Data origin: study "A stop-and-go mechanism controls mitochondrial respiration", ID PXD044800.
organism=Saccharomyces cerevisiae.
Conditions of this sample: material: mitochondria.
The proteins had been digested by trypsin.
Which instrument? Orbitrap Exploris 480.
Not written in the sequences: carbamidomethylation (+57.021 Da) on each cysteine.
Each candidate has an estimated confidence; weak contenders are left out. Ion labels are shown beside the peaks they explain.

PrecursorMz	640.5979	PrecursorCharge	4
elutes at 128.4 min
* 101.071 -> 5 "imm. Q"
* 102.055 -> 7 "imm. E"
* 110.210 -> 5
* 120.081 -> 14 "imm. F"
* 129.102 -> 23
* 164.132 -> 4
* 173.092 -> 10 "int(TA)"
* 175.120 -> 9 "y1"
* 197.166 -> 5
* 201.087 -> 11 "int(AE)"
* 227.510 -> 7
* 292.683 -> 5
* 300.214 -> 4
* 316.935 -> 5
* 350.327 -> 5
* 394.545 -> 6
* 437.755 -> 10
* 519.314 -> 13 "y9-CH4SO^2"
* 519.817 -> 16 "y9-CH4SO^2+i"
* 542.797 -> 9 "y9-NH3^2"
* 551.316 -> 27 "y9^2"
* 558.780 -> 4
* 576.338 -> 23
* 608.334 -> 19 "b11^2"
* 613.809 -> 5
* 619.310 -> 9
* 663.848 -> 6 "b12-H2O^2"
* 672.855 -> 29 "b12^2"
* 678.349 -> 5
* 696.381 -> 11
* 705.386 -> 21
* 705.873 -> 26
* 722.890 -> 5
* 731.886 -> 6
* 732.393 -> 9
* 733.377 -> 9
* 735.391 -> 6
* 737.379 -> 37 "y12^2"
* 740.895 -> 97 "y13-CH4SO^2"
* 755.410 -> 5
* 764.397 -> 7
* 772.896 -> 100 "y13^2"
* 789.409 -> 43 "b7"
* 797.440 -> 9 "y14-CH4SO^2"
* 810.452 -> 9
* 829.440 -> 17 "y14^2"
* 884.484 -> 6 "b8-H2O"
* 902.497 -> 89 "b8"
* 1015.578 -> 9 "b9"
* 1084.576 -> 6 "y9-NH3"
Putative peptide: LGLKFDDLIAEENPIM(ox)QTALRR
Assignment confidence: 0.90
Calculated mass: 2558.3527 Da; Backbone bonds with an ion: 8 of 21; Neutral mass: 2558.362 Da